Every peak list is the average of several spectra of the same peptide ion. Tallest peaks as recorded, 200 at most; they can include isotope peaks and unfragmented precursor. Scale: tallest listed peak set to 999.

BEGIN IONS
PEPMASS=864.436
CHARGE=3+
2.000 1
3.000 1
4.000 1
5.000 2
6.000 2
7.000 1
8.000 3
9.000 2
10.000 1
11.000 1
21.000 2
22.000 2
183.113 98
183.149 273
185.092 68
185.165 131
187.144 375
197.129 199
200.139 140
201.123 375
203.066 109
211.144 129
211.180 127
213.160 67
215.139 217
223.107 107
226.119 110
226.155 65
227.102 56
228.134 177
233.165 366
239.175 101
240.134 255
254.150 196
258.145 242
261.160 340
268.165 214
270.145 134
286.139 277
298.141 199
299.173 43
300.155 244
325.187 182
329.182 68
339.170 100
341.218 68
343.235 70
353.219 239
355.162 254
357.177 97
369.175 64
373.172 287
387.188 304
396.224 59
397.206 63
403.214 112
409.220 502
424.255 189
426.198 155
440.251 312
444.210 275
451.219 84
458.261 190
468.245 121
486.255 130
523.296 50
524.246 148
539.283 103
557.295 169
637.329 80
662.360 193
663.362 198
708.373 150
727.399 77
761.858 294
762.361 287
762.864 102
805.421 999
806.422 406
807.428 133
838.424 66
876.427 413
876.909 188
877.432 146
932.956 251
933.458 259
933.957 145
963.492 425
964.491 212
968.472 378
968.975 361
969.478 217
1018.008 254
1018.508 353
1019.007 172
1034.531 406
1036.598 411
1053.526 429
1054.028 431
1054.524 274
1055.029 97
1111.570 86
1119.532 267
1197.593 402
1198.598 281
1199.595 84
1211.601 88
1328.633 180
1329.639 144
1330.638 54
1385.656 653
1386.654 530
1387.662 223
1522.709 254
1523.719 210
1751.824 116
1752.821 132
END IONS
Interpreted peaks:
183.113  int(SL-H2O)
201.123  int(SL)
203.066  int(DS)
240.134  int(APA)
258.145  a3
286.139  b3
300.155  int(ALD)
341.218  int(VAIG)
353.219  int(APAL)
355.162  b4-H2O
373.172  b4
387.188  int(DSLA)
397.206  int(PALD)
403.214  y7^2
409.220  y3
458.261  a5
468.245  b5-H2O
486.255  b5
524.246  y4
539.283  b6-H2O
557.295  b6
637.329  y5
708.373  y6
727.399  b8
761.858  y14^2
762.361  y14^2 13C
762.864  y14^2 13C2
805.421  y7
806.422  y7 13C
807.428  y7 13C2
932.956  y18^2
933.458  y18^2 13C
933.957  y18^2 13C2
963.492  y9
964.491  y9 13C
968.472  y19^2
968.975  y19^2 13C
969.478  y19^2 13C2
1018.008  y20^2
1018.508  y20^2 13C
1019.007  y20^2 13C2
1034.531  y10
1053.526  y21^2
1054.028  y21^2 13C
1054.524  y21^2 13C2
1055.029  y21^2 13C3
1197.593  y11
1198.598  y11 13C
1199.595  y11 13C2
1328.633  y12
1329.639  y12 13C
1330.638  y12 13C2
1385.656  y13
1386.654  y13 13C
1387.662  y13 13C2
1522.709  y14
1523.719  y14 13C
1751.824  y17
1752.821  y17 13C
Potential peptides:
1. GIDSLAVAIGTAHGMYASAPALDFSR: 99%
Mods: none
Elemental formula: C114H179N31O36S
Matched intensity: 66%
Source protein: D-tagatose-1,6-bisphosphate aldolase subunit GatY (gatY, P0C8J6)
Position in protein: 168-193
Stretches of unproven order: G1-D3, G10-A12, S18-A19, F24-R26

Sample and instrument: Species: Escherichia coli. These are HCD spectra.